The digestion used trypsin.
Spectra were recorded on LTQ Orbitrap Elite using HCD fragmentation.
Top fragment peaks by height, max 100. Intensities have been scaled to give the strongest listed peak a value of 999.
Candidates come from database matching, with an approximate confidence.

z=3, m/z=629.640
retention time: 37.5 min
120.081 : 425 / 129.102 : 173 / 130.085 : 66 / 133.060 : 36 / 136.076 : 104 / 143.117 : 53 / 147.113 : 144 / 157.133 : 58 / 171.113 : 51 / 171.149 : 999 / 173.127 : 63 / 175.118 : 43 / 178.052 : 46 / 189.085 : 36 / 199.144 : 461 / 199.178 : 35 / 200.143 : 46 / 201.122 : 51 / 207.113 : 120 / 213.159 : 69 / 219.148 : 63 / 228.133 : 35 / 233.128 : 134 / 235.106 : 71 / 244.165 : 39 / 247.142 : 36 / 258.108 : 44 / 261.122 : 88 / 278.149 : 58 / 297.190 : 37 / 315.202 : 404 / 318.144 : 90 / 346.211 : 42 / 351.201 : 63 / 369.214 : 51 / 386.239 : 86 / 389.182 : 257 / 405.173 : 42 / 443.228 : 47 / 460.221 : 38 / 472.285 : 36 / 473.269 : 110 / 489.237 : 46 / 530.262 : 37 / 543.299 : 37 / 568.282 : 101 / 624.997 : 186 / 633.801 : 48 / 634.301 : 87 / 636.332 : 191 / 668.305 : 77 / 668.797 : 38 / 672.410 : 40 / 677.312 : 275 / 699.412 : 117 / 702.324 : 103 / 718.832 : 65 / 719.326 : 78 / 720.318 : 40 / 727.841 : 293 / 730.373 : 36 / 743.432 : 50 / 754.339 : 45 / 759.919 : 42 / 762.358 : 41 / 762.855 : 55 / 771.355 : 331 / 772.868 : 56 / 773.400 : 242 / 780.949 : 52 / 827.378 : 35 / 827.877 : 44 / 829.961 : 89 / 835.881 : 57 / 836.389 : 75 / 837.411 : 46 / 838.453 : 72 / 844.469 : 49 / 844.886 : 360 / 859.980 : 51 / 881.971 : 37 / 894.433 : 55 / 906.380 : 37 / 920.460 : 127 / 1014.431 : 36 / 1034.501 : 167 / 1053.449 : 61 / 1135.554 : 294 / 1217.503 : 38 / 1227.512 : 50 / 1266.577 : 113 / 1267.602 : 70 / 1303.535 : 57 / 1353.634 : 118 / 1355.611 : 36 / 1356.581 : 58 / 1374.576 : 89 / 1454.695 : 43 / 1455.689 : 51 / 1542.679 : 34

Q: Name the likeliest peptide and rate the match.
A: VVFSTSMTNFHYSAPAK (99%)

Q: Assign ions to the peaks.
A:
| m/z | ion |
|---|---|
| 171.149 | a2 |
| 199.144 | b2 |
| 120.081 | imm F |
| 315.202 | y3 |
| 844.886 | y15 2+ |
| 771.355 | y14 2+ |
| 1135.554 | y10 |
| 727.841 | y13 2+ |
| 677.312 | y12 2+ |
| 773.400 | y7 |
| 636.332 | y6 |
| 129.102 | y1-H2O |
| 1034.501 | y9 |
| 147.113 | y1 |
| 920.460 | y8 |
| 207.113 | int(FS-CO) |
| 1353.634 | y12 |
| 1266.577 | y11 |
| 473.269 | y5 |
| 136.076 | imm Y |
| 568.282 | y10 2+ |
| 386.239 | y4 |
| 719.326 | y13-NH3 2+ |
| 668.305 | y12-H2O 2+ |
| 836.389 | y15-NH3 2+ |
| 235.106 | int(FS) |
| 130.085 | y1-NH3 |
| 718.832 | y13-H2O 2+ |
| 219.148 | int(VF-CO) |
| 835.881 | y15-H2O 2+ |
| 894.433 | y16 2+ |
| 762.855 | y14-NH3 2+ |
| 369.214 | y4-NH3 |
| 1455.689 | y13 iso1 |
| 201.122 | y2-NH3 |
| 633.801 | y11 2+ |
| 1454.695 | y13 |
| 346.211 | b3 |
| 762.358 | y14-H2O 2+ |
| 668.797 | y12-NH3 2+ |
| 297.190 | y3-H2O |
| 189.085 | int(ST) |
| 247.142 | int(VF) |
| 228.133 | y5-H2O 2+ |

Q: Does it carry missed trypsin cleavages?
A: Count: 0.

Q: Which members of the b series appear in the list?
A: b2 and b3.

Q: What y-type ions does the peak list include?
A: y1, y3, y4, y5, y6, y7, y8, y9, y10, y11, y12, y13, y14, y15 and y16.

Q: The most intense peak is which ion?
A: m/z 171.149 represents a2, namely the first 2 residues (VV), charge 1+, minus CO.